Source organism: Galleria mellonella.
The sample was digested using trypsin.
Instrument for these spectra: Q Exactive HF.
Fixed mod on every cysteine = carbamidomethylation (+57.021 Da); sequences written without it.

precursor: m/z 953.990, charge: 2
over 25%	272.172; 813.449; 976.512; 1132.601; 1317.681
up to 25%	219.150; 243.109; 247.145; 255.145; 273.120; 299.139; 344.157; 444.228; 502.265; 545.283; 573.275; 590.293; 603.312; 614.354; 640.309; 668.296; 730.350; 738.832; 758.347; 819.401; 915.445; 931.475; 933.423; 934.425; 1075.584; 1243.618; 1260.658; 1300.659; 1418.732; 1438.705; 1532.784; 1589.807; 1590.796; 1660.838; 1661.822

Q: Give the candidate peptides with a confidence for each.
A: FVAGNTGQGVYPITTEPR
Estimated probability: 99%

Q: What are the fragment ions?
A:
| m/z | ion |
|---|---|
| 219.150 | a2 |
| 243.109 | int. AGN |
| 247.145 | b2 |
| 255.145 | y2-17 |
| 272.172 | y2 |
| 273.120 | int. GNT |
| 344.157 | int. AGNT |
| 502.265 | y4 |
| 573.275 | b6-17 |
| 590.293 | b6 |
| 603.312 | y5 |
| 758.347 | b8-17 |
| 813.449 | y7 |
| 931.475 | b10 |
| 976.512 | y8 |
| 1075.584 | y9 |
| 1132.601 | y10 |
| 1260.658 | y11 |
| 1300.659 | y12-17 |
| 1317.681 | y12 |
| 1418.732 | y13 |
| 1532.784 | y14 |
| 1589.807 | y15 |
| 1660.838 | y16 |

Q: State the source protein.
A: Uncharacterized protein LOC113513041 (LOC113513041, A0ABM3MBL0), residues 245 to 262; the same sequence is also encoded elsewhere (other genes: 1).